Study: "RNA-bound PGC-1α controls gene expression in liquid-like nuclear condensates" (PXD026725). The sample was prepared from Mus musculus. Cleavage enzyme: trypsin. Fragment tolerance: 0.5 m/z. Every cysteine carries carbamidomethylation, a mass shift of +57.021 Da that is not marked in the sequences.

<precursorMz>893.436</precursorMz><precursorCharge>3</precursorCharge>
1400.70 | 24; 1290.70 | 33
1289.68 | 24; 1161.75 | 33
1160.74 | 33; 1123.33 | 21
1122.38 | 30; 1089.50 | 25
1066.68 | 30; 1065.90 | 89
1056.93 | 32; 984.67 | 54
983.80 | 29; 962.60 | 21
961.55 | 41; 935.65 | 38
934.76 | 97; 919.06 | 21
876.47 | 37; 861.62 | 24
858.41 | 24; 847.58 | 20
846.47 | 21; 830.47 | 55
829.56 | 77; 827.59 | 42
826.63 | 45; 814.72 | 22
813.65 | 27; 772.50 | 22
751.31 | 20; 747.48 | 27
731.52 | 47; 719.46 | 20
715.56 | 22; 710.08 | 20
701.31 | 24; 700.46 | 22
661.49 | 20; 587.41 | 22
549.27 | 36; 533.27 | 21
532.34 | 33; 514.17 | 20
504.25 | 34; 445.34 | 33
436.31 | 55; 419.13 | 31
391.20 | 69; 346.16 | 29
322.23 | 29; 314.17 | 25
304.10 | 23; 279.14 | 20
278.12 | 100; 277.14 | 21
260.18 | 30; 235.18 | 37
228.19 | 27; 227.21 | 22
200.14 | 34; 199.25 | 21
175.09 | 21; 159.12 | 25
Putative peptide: SAYNIYVSESFQEAKDDSAQGKLK, probability 99%
Modified residues: none | Explained intensity: 36% | From protein: Transcription factor A, mitochondrial (Tfam, P40630) | Species: Mus musculus | Observed mass: 2677.286 Da
Assignments: 159.12 (b2); 260.18 (y2); 304.10 (b3-18); 322.23 (b3); 436.31 (b4); 445.34 (y4); 532.34 (b5-17); 549.27 (b5); 700.46 (y13-18(2+)); 731.52 (y7); 826.63 (y15(2+)); 846.47 (y8); 934.76 (y17(2+)); 961.55 (y9); 962.60 (y9 13C); 1065.90 (y19(2+)); 1089.50 (y10); 1122.38 (y20(2+)); 1160.74 (y11); 1289.68 (y12)